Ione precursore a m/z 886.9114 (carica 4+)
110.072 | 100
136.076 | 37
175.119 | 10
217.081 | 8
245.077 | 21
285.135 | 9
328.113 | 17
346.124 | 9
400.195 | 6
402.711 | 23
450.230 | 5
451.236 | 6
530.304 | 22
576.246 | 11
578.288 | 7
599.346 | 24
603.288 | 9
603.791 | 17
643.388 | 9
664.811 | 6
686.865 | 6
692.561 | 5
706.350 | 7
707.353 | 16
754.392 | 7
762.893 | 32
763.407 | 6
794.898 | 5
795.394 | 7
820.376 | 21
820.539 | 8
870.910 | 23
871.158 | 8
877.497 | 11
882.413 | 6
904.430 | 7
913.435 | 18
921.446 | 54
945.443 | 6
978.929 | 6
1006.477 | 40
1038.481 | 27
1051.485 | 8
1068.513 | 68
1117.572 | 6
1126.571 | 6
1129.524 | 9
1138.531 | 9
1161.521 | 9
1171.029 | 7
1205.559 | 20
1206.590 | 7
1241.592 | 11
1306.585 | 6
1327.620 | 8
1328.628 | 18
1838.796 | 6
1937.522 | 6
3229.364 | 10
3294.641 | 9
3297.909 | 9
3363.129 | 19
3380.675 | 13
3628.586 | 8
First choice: NERPARPPPPIM[Oxidation]TDGEDADYTHFTNQQSSTR
Reliability: probable, 90%
Modified residues: oxidation on M12; Chemical formula: C148H226N46O54S; Theoretical neutral mass: 3543.6073 Da; Share of listed intensity explained: 57%; Order taken from the database: N1-R3, P4-M12, T13-D14, G15-D17, A18-D19, Y20-T21, S28-T30
Peak labels: Imm-H (110.07) | y9 (1068.51) | y8 (921.45) | Imm-Y (136.08) | b19^2 (1038.48) | p-64^4 (870.91) | b7-17^2 (402.71) | y7 (820.38) | int ED (245.08) | y10 (1205.56) | b6-17 (707.35) | y1 (175.12) | b21-18^2 (1161.52) | y10^2 (603.29) | int HF (285.14) | int TD (217.08) | p-64^4 M+1 (871.16) | y9-17 (1051.49) | b14^2 M+1 (795.39) | y5 (578.29) | y6 (706.35) | b17^2 (945.44) | b12^2 (686.87) | b8-17^2 (451.24) | p-18^4 (882.41) | b3 (400.20) | y17^2 (978.93) | b14^2 (794.90) | y4 (450.23)

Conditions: The sample derives from Homo sapiens. Sample conditions: strain: HUVEC (primary human umbilical vein endothelial cells); material: endothelial cells; treatment: interleukin 1-beta; extract: cytoplasmic fraction; method: Q Exactive, data-dependent acquisition, label-free. Proteins were cut into peptides with trypsin. The spectra were recorded with HCD fragmentation.